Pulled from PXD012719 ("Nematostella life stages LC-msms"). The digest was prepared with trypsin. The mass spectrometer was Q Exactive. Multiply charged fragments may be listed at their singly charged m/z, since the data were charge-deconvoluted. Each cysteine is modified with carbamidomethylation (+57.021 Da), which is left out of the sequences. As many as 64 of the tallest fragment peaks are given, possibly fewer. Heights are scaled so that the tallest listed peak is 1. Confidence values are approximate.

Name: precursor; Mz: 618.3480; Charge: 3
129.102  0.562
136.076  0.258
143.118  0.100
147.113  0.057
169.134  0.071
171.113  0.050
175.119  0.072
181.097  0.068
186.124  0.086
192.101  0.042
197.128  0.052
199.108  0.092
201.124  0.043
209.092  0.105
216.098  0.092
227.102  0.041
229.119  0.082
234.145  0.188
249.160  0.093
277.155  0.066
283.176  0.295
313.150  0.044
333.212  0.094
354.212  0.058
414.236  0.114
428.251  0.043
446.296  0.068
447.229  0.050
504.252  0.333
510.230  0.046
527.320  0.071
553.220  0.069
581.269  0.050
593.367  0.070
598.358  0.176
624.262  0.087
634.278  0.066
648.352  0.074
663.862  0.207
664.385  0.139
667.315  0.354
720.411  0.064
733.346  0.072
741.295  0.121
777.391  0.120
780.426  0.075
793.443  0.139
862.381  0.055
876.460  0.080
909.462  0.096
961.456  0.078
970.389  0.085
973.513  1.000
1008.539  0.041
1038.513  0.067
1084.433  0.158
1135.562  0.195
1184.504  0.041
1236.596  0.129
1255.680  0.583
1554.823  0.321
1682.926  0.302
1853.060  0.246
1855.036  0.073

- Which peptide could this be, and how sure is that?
  GLKDIAPGKPVECVITR (0.99)

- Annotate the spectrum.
  a2+	143.12
internal PV-CO	169.13
b2+	171.11
y1+	175.12
y3-H2O++	186.12
internal PV	197.13
b4-NH3++	199.11
internal DI-CO	201.12
internal DI	229.12
internal PGK	283.18
internal APGK	354.21
b4+	414.24
internal KDIA	428.25
b5+	527.32
b6+	598.36
y5+	648.35
y12++	663.86
y13++	720.41
y6+	777.39
b15-H2O++	780.43
y7+	876.46
y8+	973.51
y11+	1255.68
y14+	1554.82
y15+	1682.93

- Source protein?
  aconitate hydratase (NEMVEDRAFT_v1g179073, A7RKR4), residues 631 to 647.